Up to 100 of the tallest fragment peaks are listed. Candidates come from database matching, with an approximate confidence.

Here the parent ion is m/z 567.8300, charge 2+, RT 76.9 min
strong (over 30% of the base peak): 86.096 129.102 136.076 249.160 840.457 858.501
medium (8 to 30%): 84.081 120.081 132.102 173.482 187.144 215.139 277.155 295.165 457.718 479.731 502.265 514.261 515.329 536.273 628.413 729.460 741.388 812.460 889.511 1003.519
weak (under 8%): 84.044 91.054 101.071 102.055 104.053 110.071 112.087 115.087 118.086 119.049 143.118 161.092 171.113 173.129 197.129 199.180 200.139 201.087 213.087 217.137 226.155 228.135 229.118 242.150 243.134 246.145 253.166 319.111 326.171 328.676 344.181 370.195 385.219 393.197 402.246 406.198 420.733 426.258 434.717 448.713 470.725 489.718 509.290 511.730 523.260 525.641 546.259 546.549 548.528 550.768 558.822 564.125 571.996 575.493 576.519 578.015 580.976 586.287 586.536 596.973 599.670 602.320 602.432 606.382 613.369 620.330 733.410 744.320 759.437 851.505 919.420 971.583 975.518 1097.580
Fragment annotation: {"84.044": "immonium E-H2O", "86.096": "immonium L/I", "101.071": "immonium Q", "102.055": "immonium E", "112.087": "immonium R-NH3", "118.086": "y1", "136.076": "immonium Y", "187.144": "int(TL-CO)", "197.129": "int(TL-H2O)", "215.139": "int(TL)", "228.135": "y2-H2O", "229.118": "y2-NH3", "243.134": "int(LE)", "246.145": "y2", "249.160": "a2", "277.155": "b2", "326.171": "int(LET-H2O)", "344.181": "int(LET)", "385.219": "y3-NH3", "402.246": "y3", "406.198": "b3", "509.290": "b8^2", "515.329": "y4", "558.822": "prec-H2O^2", "602.320": "b5-H2O", "620.330": "b5", "628.413": "y5", "729.460": "y6", "733.410": "b6", "858.501": "y7", "889.511": "b7", "971.583": "y8"}
Best candidate: YLETLLRQV
Confidence in the match: very strong, 99%
Chemical formula: C52H87N13O15 | Calculated mass: 1133.6445 Da | Share of listed intensity explained: 51% | Backbone bonds with an ion: 8 of 8 | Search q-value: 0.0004 | Protein: Nck-associated protein 1 (NCKAP1, Q9Y2A7) | Location: 792-800 | Species: Homo sapiens | Neutral mass: 1133.645 Da

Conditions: This one is from Homo sapiens. Experimental condition: run type: fraction series; strain: SK-N-MC expressing HLA-A*02:01; material: cells; health: Ewing sarcoma; treatment: interferon gamma; dose: 100 IU/mL; time: 24 h; extract: HLA class I peptides (bb7.2 immunoprecipitation); fraction: 7. The peptides were measured without protease digestion. Mass spectrometer Orbitrap Fusion, fragmentation HCD.